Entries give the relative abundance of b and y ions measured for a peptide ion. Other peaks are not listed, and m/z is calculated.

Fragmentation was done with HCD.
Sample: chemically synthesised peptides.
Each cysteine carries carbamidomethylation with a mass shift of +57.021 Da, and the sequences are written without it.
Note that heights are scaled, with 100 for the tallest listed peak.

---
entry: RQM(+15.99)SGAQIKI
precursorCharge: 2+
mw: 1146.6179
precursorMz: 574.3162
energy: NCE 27
mass_to_charge: [260.1969, 373.2809, 388.1794, 647.2930, 775.3516, 888.4356]
h: [43, 7, 14, 14, 57, 100]
ann: ["y2", "y3", "b7++", "b6", "b7", "b8"]

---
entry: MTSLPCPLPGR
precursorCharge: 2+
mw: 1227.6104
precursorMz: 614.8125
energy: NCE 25
mass_to_charge: [175.1190, 233.0954, 320.1275, 329.1932, 398.7104, 433.2115, 455.2524, 530.2643, 539.3300, 699.3607, 796.4134, 909.4975, 996.5295, 1097.5771]
h: [2, 10, 12, 8, 38, 7, 4, 1, 12, 3, 100, 4, 14, 2]
ann: ["y1", "b2", "b3", "y3", "y7++", "b4", "y8++", "b5", "y5", "y6", "y7", "y8", "y9", "y10"]

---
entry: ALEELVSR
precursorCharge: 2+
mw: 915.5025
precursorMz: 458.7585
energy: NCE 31
mass_to_charge: [175.1190, 185.1284, 237.6554, 262.1510, 314.1711, 361.2194, 443.2137, 474.3035, 603.3461, 732.3887, 845.4727]
h: [8, 33, 2, 21, 4, 23, 3, 30, 47, 100, 3]
ann: ["y1", "b2", "y4++", "y2", "b3", "y3", "b4", "y4", "y5", "y6", "y7"]

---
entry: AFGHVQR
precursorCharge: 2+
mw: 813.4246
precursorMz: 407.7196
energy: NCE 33
mass_to_charge: [175.1190, 219.1128, 270.1561, 298.6668, 303.1775, 372.2010, 402.2459, 413.1932, 539.3049, 596.3263, 743.3947]
h: [71, 8, 43, 33, 21, 20, 59, 4, 15, 100, 9]
ann: ["y1", "b2", "y4++", "y5++", "y2", "y6++", "y3", "b4", "y4", "y5", "y6"]

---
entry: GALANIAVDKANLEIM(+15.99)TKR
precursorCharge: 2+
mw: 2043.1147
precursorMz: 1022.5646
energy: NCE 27
mass_to_charge: [175.1190, 427.2299, 540.3140, 866.4747, 901.9933, 1091.5878, 1219.6827, 1334.7097, 1433.7781, 1504.8152]
h: [50, 50, 50, 50, 50, 100, 50, 100, 50, 100]
ann: ["y1", "b5", "b6", "y15++", "y16++", "y9", "y10", "y11", "y12", "y13"]

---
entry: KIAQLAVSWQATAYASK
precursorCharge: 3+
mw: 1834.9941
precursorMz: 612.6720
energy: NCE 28
mass_to_charge: [147.1128, 234.1448, 242.1863, 305.1819, 362.7394, 406.2554, 420.2165, 441.2820, 468.2453, 499.2951, 513.2562, 539.2824, 554.3661, 563.3244, 598.8430, 606.3064, 625.4032, 640.3301, 711.3672, 724.4716, 811.5036, 839.4258, 845.4516, 997.5829, 1025.5051, 1112.5371, 1211.6055]
h: [9, 10, 2, 12, 2, 3, 3, 7, 16, 5, 5, 19, 10, 3, 3, 16, 33, 47, 100, 38, 47, 41, 5, 12, 10, 10, 3]
ann: ["y1", "y2", "b2", "y3", "b7++", "b8++", "y8++", "b4", "y4", "b9++", "y9++", "y5", "b5", "b10++", "b11++", "y11++", "b6", "y6", "y7", "b7", "b8", "y8", "b16++", "b9", "y9", "y10", "y11"]

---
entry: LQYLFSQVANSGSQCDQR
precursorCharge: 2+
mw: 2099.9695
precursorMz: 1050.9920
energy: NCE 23
mass_to_charge: [175.1190, 242.1499, 303.1775, 405.2133, 418.2045, 518.2973, 578.2351, 665.3657, 706.2937, 752.3978, 793.3257, 848.8890, 850.3472, 880.4564, 930.4207, 937.3792, 979.5247, 994.4500, 1122.4592, 1164.6047, 1221.5277, 1251.6368, 1308.6583, 1349.5863, 1395.6903, 1436.6183, 1523.7489, 1583.6866, 1683.7795, 1696.7708, 1798.8065, 1859.8341]
h: [10, 20, 19, 42, 9, 19, 16, 22, 10, 9, 13, 12, 34, 17, 36, 31, 43, 4, 100, 13, 43, 11, 4, 21, 5, 61, 5, 38, 4, 12, 5, 10]
ann: ["y1", "b2", "y2", "b3", "y3", "b4", "y4", "b5", "y5", "b6", "y6", "y15++", "y7", "b7", "y16++", "y8", "b8", "y17++", "y10", "b10", "y11", "b11", "b12", "y12", "b13", "y13", "b14", "y14", "b15", "y15", "b16", "y16"]

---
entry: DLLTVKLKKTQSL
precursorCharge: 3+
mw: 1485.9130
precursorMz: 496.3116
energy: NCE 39
mass_to_charge: [132.1019, 219.1339, 229.1183, 448.2402, 473.3082, 522.8424, 573.3663, 576.3351, 629.9083, 704.4301, 817.5142, 945.6091, 1044.6776]
h: [42, 42, 100, 8, 75, 42, 100, 50, 83, 67, 58, 50, 17]
ann: ["y1", "y2", "b2", "y4", "y8++", "y9++", "y10++", "y5", "y11++", "y6", "y7", "y8", "y9"]

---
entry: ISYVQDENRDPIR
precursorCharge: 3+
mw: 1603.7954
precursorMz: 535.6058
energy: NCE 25
mass_to_charge: [175.1190, 201.1234, 364.1867, 385.2558, 385.7170, 450.2383, 507.7518, 571.7811, 621.3153, 702.8469, 746.3630]
h: [1, 11, 2, 16, 2, 4, 4, 22, 26, 77, 100]
ann: ["y1", "b2", "b3", "y3", "y6++", "y7++", "y8++", "y9++", "y10++", "y11++", "y12++"]

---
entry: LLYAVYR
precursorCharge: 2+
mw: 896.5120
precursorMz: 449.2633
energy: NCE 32
mass_to_charge: [175.1190, 227.1754, 338.1823, 390.2387, 437.2507, 508.2878, 671.3511, 784.4352]
h: [11, 14, 5, 1, 13, 32, 100, 16]
ann: ["y1", "b2", "y2", "b3", "y3", "y4", "y5", "y6"]

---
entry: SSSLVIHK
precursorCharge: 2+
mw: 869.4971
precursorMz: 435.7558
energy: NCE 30
mass_to_charge: [147.1128, 175.0713, 248.6657, 262.1034, 284.1717, 305.2078, 348.7238, 375.1874, 392.2398, 397.2558, 474.2558, 496.3242, 587.3399, 609.4083, 696.4403, 724.3988, 783.4723]
h: [27, 62, 2, 11, 83, 6, 27, 7, 26, 48, 6, 71, 2, 42, 100, 2, 16]
ann: ["y1", "b2", "y4++", "b3", "y2", "y5++", "y6++", "b4", "y7++", "y3", "b5", "y4", "b6", "y5", "y6", "b7", "y7"]

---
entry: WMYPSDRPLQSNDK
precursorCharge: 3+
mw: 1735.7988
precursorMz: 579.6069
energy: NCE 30
mass_to_charge: [147.1128, 262.1397, 318.1271, 376.1827, 463.2147, 479.2592, 481.1904, 580.2888, 591.2733, 628.8151, 637.8030, 710.3468, 775.8670, 801.4101, 957.5112, 1159.5702, 1256.6229, 1274.5986]
h: [8, 5, 15, 1, 4, 5, 2, 12, 1, 100, 2, 78, 27, 3, 3, 3, 4, 2]
ann: ["y1", "y2", "b2", "y3", "y4", "y8++", "b3", "y10++", "y5", "y11++", "b10++", "y12++", "y13++", "y7", "y8", "y10", "y11", "b10"]

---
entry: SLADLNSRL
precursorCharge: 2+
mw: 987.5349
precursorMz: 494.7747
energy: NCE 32
mass_to_charge: [132.1019, 201.1234, 272.1605, 288.2030, 375.2350, 387.1874, 489.2780, 602.3621, 717.3890, 788.4261]
h: [2, 39, 4, 2, 5, 3, 21, 35, 38, 100]
ann: ["y1", "b2", "b3", "y2", "y3", "b4", "y4", "y5", "y6", "y7"]